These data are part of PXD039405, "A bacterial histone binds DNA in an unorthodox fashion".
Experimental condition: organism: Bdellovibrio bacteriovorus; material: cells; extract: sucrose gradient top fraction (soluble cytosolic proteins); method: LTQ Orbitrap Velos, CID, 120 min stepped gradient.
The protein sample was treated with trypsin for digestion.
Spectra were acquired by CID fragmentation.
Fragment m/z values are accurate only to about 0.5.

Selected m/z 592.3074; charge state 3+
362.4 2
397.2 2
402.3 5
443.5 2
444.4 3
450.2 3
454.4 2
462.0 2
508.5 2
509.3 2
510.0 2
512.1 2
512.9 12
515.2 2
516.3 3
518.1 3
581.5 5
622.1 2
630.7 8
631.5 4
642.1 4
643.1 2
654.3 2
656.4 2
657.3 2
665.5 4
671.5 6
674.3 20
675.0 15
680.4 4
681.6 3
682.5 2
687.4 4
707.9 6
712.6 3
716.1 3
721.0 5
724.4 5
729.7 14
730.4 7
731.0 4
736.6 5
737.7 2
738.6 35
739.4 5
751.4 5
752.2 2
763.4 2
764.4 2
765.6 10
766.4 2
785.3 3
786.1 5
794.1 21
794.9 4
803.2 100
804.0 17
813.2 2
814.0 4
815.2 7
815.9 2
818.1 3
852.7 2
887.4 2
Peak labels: 402.3 [y4], 680.4 [y6 +YD], 512.9 [y9++ +TSR], 630.7 [y11++ +VH], 674.3 [y12++ +S], 738.6 [y13++ +Q], 803.2 [y14++ +E], 751.4 [b7], 765.6 [b14++], 794.1 [y14-H2O++], 729.7 [y13-H2O++ or y13-NH3++], 752.2 [b7 iso1]
Potential peptides: {"AVEQSVHTSRYDGVVK": "99%"}
Molecular formula: C76H123N23O26
Theoretical neutral mass: 1773.9010 Da
Mass error: -0.3 ppm
Matched intensity: 55%
Backbone bonds with an ion: 8 of 15
Protein's organism: Bdellovibrio bacteriovorus